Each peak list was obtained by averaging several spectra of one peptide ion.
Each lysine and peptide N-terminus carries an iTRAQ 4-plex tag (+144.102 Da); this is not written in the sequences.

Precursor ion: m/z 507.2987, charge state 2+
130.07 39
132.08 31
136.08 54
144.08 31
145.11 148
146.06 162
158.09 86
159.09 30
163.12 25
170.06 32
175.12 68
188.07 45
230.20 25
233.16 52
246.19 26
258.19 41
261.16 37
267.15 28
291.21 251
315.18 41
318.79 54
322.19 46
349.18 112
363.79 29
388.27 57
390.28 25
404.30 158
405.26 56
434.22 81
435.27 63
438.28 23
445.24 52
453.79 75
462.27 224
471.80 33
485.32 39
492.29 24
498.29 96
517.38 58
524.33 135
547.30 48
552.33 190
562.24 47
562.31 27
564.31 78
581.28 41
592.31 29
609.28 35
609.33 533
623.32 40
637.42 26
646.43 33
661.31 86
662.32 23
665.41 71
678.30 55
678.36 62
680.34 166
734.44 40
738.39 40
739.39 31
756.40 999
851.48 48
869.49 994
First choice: IFFLSSR, probability 98%
Molecular formula: C46[13C]3H76N11[15N]O11; Share of listed intensity explained: 48%; Backbone bonds with an ion: 5 of 6
Explained peaks:
130.07 39 <unknown>
132.08 31 <unknown>
136.08 54 <unknown>
144.08 31 <unknown>
145.11 148 <tag ion>
146.06 162 <unknown>
158.09 86 <y(1)-NH3>
159.09 30 <unknown>
163.12 25 <unknown>
170.06 32 <unknown>
175.12 68 <y(1)>
188.07 45 <unknown>
230.20 25 <a(1)>
233.16 52 <int(FL-CO)>
246.19 26 <unknown>
258.19 41 <b(1)>
261.16 37 <int(FL)>
267.15 28 <unknown>
291.21 251 <unknown>
315.18 41 <unknown>
318.79 54 <unknown>
322.19 46 <unknown>
349.18 112 <y(3)>
363.79 29 <unknown>
388.27 57 <unknown>
390.28 25 <unknown>
404.30 158 <unknown>
405.26 56 <b(2)>
434.22 81 <unknown>
435.27 63 <unknown>
438.28 23 <unknown>
445.24 52 <y(4)-NH3>
453.79 75 <unknown>
462.27 224 <y(4)>
471.80 33 <unknown>
485.32 39 <unknown>
492.29 24 <unknown>
498.29 96 <prec-H2O^2>
517.38 58 <unknown>
524.33 135 <a(3)>
547.30 48 <unknown>
552.33 190 <b(3)>
562.24 47 <unknown>
562.31 27 <unknown>
564.31 78 <unknown>
581.28 41 <unknown>
592.31 29 <y(5)-NH3>
609.28 35 <unknown>
609.33 533 <y(5)>
623.32 40 <unknown>
637.42 26 <a(4)>
646.43 33 <unknown>
661.31 86 <unknown>
662.32 23 <unknown>
665.41 71 <b(4)>
678.30 55 <unknown>
678.36 62 <unknown>
680.34 166 <unknown>
734.44 40 <b(5)-H2O>
738.39 40 <y(6)-H2O>
739.39 31 <y(6)-H2O iso1>
756.40 999 <y(6)>
851.48 48 <unknown>
869.49 994 <unknown>

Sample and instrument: This sample is of Plasmodium falciparum origin. MS2 fragmentation method: HCD.